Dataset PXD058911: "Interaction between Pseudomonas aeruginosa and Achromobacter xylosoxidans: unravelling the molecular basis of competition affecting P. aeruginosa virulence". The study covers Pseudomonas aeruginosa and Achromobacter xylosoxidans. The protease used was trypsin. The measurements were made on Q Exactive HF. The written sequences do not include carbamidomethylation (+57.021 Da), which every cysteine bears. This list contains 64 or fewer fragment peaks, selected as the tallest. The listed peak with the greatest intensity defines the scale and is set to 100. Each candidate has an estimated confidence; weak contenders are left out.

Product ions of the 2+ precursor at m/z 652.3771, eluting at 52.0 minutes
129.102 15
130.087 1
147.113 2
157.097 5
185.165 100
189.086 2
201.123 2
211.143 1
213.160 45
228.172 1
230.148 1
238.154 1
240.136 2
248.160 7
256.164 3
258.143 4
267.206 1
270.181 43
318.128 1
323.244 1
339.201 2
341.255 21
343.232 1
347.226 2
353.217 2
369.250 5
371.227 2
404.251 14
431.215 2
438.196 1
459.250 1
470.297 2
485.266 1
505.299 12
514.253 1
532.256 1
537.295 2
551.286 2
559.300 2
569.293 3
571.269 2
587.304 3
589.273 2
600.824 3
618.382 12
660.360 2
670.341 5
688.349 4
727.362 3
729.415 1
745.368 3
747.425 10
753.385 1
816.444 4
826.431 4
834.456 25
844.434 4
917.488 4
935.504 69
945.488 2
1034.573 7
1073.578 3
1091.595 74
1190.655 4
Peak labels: 147.113 -> y1+ +K, 248.160 -> y2+ +T, 347.226 -> y3+ +V, 404.251 -> y4+ +G, 505.299 -> y5+ +T, 618.382 -> y6+ +L, 747.425 -> y7+ +E, 834.456 -> y8+ +S, 935.504 -> y9+ +T, 1034.573 -> y10+ +V, 1091.595 -> y11+ +G, 1190.655 -> y12+ +V, 213.160 -> b2+ +LV, 270.181 -> b3+ +G, 369.250 -> b4+ +V, 470.297 -> b5+ +T, 129.102 -> y1-H2O+, 130.087 -> y1-NH3+, 230.148 -> y2-H2O+, 729.415 -> y7-H2O+, 816.444 -> y8-H2O+, 917.488 -> y9-H2O+, 459.250 -> y9-H2O++, 1073.578 -> y11-H2O+, 537.295 -> y11-H2O++, 185.165 -> a2+, 341.255 -> a4+, 157.097 -> internal-VG, 189.086 -> internal-TS, 201.123 -> internal-VT, 240.136 -> internal-GVT-H2O, 256.164 -> internal-VGV, 258.143 -> internal-GVT, 318.128 -> internal-TSE, 371.227 -> internal-LTGV, 431.215 -> internal-TSEL
Likeliest peptide: LVGVTSELTGVTK (99%)
Theoretical neutral mass: 1302.7395 Da; Mass error: +0.1 ppm; Matched intensity: 89%; Bonds covered: 12 of 12; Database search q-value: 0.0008; Order not shown by the fragments: none